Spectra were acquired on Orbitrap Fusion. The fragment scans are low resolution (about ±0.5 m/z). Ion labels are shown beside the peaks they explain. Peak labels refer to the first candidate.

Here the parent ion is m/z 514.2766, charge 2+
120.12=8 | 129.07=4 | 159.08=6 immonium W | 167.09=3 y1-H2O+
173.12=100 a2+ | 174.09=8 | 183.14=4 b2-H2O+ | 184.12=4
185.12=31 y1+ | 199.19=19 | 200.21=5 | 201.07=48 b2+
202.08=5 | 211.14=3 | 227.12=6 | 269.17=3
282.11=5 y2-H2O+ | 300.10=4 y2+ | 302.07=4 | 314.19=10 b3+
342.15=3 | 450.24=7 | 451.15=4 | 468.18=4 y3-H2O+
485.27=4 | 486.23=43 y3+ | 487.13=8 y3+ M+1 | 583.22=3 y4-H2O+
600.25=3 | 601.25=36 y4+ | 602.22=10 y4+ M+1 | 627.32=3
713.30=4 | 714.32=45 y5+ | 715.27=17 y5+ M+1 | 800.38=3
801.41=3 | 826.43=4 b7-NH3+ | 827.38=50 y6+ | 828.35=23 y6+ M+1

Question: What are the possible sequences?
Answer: SLLLDWDR(+10)
ID confidence: secure

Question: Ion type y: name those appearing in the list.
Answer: y1, y2, y3, y4, y5 and y6.

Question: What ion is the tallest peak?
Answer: The peak at m/z 173.12 is assigned to a2+, which represents the first 2 residues (SL), charge 1+, minus CO.